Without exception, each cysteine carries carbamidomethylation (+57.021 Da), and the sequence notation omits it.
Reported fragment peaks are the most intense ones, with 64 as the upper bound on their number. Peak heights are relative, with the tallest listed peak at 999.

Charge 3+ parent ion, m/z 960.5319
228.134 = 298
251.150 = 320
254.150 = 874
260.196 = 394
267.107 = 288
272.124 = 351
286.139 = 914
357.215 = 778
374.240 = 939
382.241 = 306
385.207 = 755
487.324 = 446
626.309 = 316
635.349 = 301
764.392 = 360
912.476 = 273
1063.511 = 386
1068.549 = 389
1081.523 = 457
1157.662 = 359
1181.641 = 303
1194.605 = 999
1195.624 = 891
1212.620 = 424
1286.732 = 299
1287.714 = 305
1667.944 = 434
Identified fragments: [(260.196, "y2 +IK"), (374.240, "y3 +N"), (487.324, "y4 +L"), (1157.662, "y10"), (1667.944, "y15"), (286.139, "b3 +IDG"), (385.207, "b4 +V"), (635.349, "b6 +LH"), (764.392, "b7 +E"), (1212.620, "b11"), (357.215, "y3-NH3"), (1081.523, "b10-H2O"), (1194.605, "b11-H2O"), (228.134, "internal LN"), (251.150, "internal LH"), (254.150, "internal PGV"), (267.107, "internal HE"), (272.124, "internal DGV"), (382.241, "internal PGVK"), (626.309, "internal PGVKED")]
Proposed peptides:
  IDGVLHEFSTIPGVKEDVTEIILNIK - 90%
Modifications: none | Molecular formula: C131H215N31O41 | Precursor mass error: +1.6 ppm | Intensity explained: 78% | Backbone bonds with an ion: 9 of 25 | Measured neutral mass: 2878.574 Da

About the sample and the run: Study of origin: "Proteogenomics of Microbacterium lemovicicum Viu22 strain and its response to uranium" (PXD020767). This sample is of Microbacterium sp. LEw-1055 origin. Experimental condition: strain: Viu22. Digestion of the proteins employed trypsin. Measured on Q Exactive HF.